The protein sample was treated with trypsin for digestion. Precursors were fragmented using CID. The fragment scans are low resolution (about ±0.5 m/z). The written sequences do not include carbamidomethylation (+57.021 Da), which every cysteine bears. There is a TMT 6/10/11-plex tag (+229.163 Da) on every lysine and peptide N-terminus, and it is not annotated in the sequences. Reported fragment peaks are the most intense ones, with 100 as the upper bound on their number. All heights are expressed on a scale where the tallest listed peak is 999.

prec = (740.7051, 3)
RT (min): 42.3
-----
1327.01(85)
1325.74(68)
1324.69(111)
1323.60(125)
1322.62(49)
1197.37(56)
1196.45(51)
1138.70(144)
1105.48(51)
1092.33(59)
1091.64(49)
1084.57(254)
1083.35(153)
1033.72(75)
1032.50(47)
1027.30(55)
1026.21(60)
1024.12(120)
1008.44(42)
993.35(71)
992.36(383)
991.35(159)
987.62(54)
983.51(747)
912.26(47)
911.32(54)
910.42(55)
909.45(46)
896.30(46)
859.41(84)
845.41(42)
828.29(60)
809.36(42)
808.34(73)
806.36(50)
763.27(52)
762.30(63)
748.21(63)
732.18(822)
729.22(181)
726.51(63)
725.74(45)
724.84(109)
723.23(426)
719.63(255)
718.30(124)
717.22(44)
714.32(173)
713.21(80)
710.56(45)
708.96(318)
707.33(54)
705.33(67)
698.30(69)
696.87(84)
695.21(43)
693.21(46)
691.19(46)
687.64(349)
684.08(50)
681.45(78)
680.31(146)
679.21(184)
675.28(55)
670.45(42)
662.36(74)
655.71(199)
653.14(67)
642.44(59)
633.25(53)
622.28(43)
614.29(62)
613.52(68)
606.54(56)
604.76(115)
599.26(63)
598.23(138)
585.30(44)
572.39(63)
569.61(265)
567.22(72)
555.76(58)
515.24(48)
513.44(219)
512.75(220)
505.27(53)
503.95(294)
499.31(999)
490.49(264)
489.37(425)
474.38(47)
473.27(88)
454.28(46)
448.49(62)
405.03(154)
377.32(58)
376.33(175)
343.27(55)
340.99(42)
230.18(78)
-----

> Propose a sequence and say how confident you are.
SHLLQSEIGDYDETLDR (secure)

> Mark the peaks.
405.03 = b5²⁺, 454.28 = b2, 503.95 = y4 or b7-H2O²⁺, 512.75 = b7²⁺, 567.22 = b3, 569.61 = b8²⁺, 598.23 = b9²⁺, 633.25 = y5, 655.71 = b10²⁺, 662.36 = b4-H2O, 748.21 = y6, 808.34 = b5, 809.36 = b5 M+1, 859.41 = b13²⁺, 909.45 = b14²⁺, 1026.21 = y8, 1083.35 = y9, 1196.45 = y10

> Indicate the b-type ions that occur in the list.
b2, b3, b5, b7, b8, b9, b10, b13 and b14.